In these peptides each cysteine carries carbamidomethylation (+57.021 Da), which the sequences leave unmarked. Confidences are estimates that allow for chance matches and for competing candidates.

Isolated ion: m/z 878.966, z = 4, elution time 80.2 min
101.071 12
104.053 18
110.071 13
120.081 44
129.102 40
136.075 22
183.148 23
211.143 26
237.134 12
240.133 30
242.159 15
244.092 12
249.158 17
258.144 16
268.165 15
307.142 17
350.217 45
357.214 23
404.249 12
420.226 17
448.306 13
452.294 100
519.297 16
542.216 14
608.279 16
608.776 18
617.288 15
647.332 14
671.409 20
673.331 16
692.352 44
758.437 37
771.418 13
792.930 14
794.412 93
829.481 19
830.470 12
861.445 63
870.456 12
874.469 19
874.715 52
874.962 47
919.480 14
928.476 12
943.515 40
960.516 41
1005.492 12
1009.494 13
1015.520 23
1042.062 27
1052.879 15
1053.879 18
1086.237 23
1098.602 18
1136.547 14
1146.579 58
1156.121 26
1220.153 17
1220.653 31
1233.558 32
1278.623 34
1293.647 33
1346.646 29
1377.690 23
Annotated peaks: 404.25 [y3] | 671.41 [y6] | 758.44 [y7] | 829.48 [y8] | 943.52 [y9] | 1052.88 [y28(3+)] | 258.14 [b2] | 357.21 [b3] | 1042.06 [b18(2+)] | 1098.60 [b19(2+)] | 1156.12 [b20(2+)] | 1220.15 [b21(2+)] | 129.10 [y1-18] | 240.13 [b2-18] | 452.29 [b4-18] | 874.47 [parent-18(4+)] | 874.72 [parent-17(4+)] | 268.17 [int(GPI)] | 101.07 [imm. Q] | 104.05 [imm. M] | 874.96 [parent-17(4+) 13C] | 1220.65 [b21(2+) 13C]
Proposed peptides:
1) EKVISDKDLELLLDRSDLIDQMNASGPIKEK | 90%
Modifications: none | Calculated mass: 3511.8444 Da | From protein: Lymphoid-specific helicase (HELLS, Q9NRZ9) | Measured neutral mass: 3511.835 Da | Residues whose order the peaks leave open: E1-K2, I4-L18, G26-I28, K29-K31

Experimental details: The sample is from Homo sapiens. Experimental condition: extract: whole proteome; method: triplex SILAC (light/medium/heavy), basic reversed-phase fractionation, Q Exactive; silac mix: light lenalidomide 1 uM, medium lenalidomide 10 uM, heavy DMSO; fraction: 12. The digestion used trypsin. Fragmentation was done with HCD.